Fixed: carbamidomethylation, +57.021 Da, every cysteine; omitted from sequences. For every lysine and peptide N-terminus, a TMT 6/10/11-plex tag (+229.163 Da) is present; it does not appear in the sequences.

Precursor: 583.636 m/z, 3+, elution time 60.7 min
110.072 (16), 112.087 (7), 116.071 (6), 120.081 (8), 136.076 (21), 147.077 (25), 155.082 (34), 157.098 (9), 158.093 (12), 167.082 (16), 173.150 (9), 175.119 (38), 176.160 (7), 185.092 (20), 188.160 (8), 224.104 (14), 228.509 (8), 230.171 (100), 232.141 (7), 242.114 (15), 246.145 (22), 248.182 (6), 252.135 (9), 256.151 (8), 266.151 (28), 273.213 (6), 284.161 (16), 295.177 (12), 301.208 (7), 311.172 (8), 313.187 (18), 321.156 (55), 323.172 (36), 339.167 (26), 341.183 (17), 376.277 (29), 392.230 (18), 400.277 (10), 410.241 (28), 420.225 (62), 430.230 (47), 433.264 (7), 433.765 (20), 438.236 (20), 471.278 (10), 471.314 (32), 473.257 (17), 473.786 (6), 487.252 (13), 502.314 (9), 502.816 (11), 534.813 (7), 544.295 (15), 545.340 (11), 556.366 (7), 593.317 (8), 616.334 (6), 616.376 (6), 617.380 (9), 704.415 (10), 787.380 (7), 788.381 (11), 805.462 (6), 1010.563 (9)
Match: NEAAGDGTTSATVLGR, probability 85%
Share of listed intensity explained: 20%
Bond coverage: 7 of 15
Protein match: Heat shock protein 60, mitochondrial (HSP60, P19882)
Position in protein: 103-118
Protein's organism: Saccharomyces cerevisiae
Termini: one end was not made by the enzyme
Order not shown by the fragments: N1-E2, A4-D6, G7-S10, T12-L14
Identified fragments: {"imm. R-NH3": 112.087, "y1-NH3": 158.093, "y1": 175.119, "tag ion": 230.171, "y2": 232.141, "b2": 473.257, "b3": 544.295, "y5": 545.340, "y6": 616.376, "b6": 787.380}

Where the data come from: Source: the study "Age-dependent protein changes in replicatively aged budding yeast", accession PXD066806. The sample analysed here came from Saccharomyces cerevisiae. Recorded for this sample: strain: BY4743 (diploid); material: isolated nuclei. The proteins were cleaved with trypsin. Tandem mass spectra were obtained on Q Exactive.